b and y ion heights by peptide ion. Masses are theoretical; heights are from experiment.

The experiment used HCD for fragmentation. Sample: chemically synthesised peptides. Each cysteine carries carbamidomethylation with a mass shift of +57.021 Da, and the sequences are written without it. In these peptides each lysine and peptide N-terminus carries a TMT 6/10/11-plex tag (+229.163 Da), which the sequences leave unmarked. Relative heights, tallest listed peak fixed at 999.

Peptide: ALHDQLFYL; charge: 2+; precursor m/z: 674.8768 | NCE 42
295.1652 [60] [y_2] 301.2073 [130] [b_1] 333.6923 [899] [b_4^2] 397.7216 [999] [b_5^2]
414.2914 [320] [b_2] 454.2636 [50] [b_6^2] 551.3503 [70] [b_3] 666.3773 [240] [b_4]
794.4358 [50] [b_5] 907.5199 [10] [b_6]

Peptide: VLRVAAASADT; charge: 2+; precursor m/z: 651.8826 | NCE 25
120.0655 [10] [y_1] 235.0925 [40] [y_2] 329.2386 [30] [b_1] 384.7683 [10] [b_5^2]
393.1616 [10] [y_4] 420.2869 [20] [b_6^2] 455.8054 [20] [b_7^2] 499.3214 [50] [b_8^2]
534.8400 [100] [b_9^2] 592.3535 [999] [b_10^2] 974.5266 [10] [y_10] 1068.6727 [10] [b_9]

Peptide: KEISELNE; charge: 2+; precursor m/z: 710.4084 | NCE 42
148.0604 [50] [y_1] 262.1034 [120] [y_2] 458.7970 [400] [b_4^2] 523.3184 [999] [b_5^2]
579.8604 [190] [b_6^2] 587.4281 [110] [b_1] 636.8818 [130] [b_7^2] 716.4707 [160] [b_2]
829.5547 [60] [b_3] 916.5868 [90] [b_4] 1045.6294 [120] [b_5] 1158.7135 [10] [b_6]

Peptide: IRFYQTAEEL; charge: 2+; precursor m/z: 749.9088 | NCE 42
132.1019 [606] [y_1] 343.2543 [202] [b_1] 469.2765 [785] [b_5^2] 499.3554 [250] [b_2]
519.8004 [999] [b_6^2] 555.3189 [868] [b_7^2] 619.8402 [844] [b_8^2] 646.4238 [119] [b_3]
684.3615 [178] [b_9^2] 809.4871 [321] [b_4] 937.5457 [226] [b_5] 1038.5934 [202] [b_6]
1109.6305 [143] [b_7] 1156.5634 [71] [y_9] 1238.6731 [131] [b_8]

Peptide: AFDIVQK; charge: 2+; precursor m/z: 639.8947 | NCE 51
301.2073 [380] [b_1] 376.2757 [110] [y_1] 448.2757 [150] [b_2] 504.3343 [70] [y_2]
563.3027 [999] [b_3] 603.4027 [30] [y_3] 676.3867 [60] [b_4]

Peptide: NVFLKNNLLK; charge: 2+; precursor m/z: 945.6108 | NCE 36
344.2131 [190] [b_1] 376.2757 [999] [y_1] 443.2816 [280] [b_2] 489.3598 [330] [y_2]
590.3500 [120] [b_3] 650.9395 [130] [y_7^2] 716.4868 [130] [y_4] 724.4737 [130] [y_8^2]
830.5297 [180] [y_5] 1060.6919 [170] [b_5] 1174.7349 [110] [b_6] 1300.8717 [120] [y_7]
1447.9401 [170] [y_8] 1514.9459 [130] [b_9]

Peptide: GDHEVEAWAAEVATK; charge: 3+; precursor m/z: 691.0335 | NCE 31
270.1424 [30] [b_3^2] 334.6637 [240] [b_4^2] 376.2757 [370] [y_1] 384.1979 [160] [b_5^2]
402.2186 [50] [b_2] 448.7192 [509] [b_6^2] 477.3234 [549] [y_2] 484.2378 [999] [b_7^2]
539.2775 [70] [b_3] 548.3605 [779] [y_3] 577.2774 [290] [b_8^2] 612.7960 [729] [b_9^2]
647.4290 [370] [y_4] 648.3145 [320] [b_10^2] 668.3201 [80] [b_4] 712.8358 [210] [b_11^2]
762.3701 [20] [b_12^2] 767.3885 [90] [b_5] 776.4716 [250] [y_5] 847.5087 [260] [y_6]
896.4312 [90] [b_6] 918.5458 [120] [y_7] 967.4683 [230] [b_7] 1104.6251 [20] [y_8]

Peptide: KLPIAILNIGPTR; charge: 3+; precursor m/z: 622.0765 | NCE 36
175.1190 [190] [y_1] 294.2177 [370] [b_1^2] 350.7597 [709] [b_2^2] 373.2194 [50] [y_3]
399.2861 [150] [b_3^2] 430.2408 [270] [y_4] 455.8281 [609] [b_4^2] 491.3467 [999] [b_5^2]
543.3250 [140] [y_5] 547.8887 [769] [b_6^2] 582.8586 [20] [y_11^2] 587.4281 [170] [b_1]
604.4308 [450] [b_7^2] 657.3679 [450] [y_6] 661.4522 [579] [b_8^2] 700.5121 [120] [b_2]
717.9943 [80] [b_9^2] 746.5050 [110] [b_10^2] 770.4519 [440] [y_7] 845.5552 [30] [b_12^2]
883.5359 [270] [y_8] 910.6490 [50] [b_4] 954.5731 [519] [y_9] 981.6861 [110] [b_5]
1067.6571 [140] [y_10] 1094.7701 [60] [b_6] 1164.7100 [659] [y_11] 1207.8542 [20] [b_7]
1277.7939 [110] [y_12] 1321.8972 [30] [b_8]

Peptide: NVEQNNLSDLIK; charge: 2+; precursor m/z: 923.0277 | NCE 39
344.2131 [879] [b_1] 376.2757 [999] [y_1] 443.2816 [480] [b_2] 489.3598 [310] [y_2]
572.3242 [589] [b_3] 573.3400 [100] [y_8^2] 602.4438 [609] [y_3] 700.3827 [310] [b_4]
717.4708 [160] [y_4] 804.5028 [270] [y_5] 814.4257 [260] [b_5] 917.5869 [120] [y_6]
928.4686 [340] [b_6] 1031.6299 [90] [y_7] 1041.5526 [150] [b_7] 1128.5847 [60] [b_8]
1145.6727 [90] [y_8] 1243.6116 [360] [b_9] 1273.7313 [80] [y_9] 1356.6957 [100] [b_10]
1402.7739 [50] [y_10] 1469.7798 [50] [b_11]